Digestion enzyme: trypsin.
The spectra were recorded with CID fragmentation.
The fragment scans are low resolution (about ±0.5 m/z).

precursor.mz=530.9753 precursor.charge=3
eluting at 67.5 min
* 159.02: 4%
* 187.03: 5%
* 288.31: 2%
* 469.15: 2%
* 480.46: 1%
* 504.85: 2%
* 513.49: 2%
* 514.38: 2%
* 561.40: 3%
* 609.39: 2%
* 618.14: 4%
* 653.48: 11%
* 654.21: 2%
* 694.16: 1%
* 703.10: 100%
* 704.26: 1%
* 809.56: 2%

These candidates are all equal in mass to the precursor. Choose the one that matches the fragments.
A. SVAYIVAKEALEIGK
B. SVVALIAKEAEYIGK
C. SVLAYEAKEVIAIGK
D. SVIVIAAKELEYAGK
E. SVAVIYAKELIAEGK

Answer: B
Matches (b and y ions) = 5 for A, 13 for B, 4 for C, 7 for D and 6 for E.

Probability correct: 0.99
Peak annotations: 561.40 is y10(2+); 609.39 is y5; 618.14 is y11(2+); 653.48 is y12(2+); 703.10 is y13(2+); 809.56 is y7